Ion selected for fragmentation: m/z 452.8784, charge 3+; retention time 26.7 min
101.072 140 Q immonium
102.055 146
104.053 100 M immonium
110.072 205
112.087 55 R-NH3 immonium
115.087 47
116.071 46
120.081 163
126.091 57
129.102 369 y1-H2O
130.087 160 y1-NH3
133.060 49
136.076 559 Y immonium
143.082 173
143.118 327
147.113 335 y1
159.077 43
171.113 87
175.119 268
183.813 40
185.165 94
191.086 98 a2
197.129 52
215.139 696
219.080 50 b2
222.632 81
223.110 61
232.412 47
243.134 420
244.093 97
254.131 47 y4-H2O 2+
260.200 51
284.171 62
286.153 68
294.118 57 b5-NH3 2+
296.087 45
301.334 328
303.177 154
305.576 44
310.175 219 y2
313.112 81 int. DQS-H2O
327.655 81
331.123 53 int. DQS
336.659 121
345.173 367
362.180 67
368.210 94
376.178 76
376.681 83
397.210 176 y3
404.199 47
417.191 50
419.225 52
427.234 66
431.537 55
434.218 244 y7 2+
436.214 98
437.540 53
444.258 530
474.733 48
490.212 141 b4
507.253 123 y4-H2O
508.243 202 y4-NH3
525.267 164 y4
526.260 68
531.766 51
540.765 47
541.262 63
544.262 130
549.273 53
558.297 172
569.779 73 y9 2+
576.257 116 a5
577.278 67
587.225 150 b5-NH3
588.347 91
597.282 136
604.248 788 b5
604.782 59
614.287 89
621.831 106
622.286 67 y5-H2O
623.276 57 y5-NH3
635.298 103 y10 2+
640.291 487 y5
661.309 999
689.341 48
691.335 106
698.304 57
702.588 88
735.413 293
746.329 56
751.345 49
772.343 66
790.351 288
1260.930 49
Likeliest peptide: SMRN[+0.9840]NIDQSYK - 0.90; or SMRNN[+0.9840]IDQSYK - 0.05
Localization is not certain.
Mods: deamidation on N4 | Elemental formula: C55H89N17O21S | Calculated monoisotopic mass: 1355.6140 Da | Mass error: -0.4 ppm | Explained intensity: 36% | Protein: Dehydrogenase/reductase SDR family member 7 (Dhrs7, Q9CXR1) | Taxon: Mus musculus | Order not shown by the fragments: R3-N4

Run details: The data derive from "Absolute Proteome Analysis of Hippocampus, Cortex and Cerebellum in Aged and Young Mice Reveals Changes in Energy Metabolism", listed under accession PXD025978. The sample was prepared from Mus musculus. Sample conditions: strain: C57BL/10J; extract: SDS lysate, MED FASP LysC and trypsin digest. Proteins were proteolysed with trypsin. Mass spectrometer: Q Exactive HF. Fragmentation method: HCD.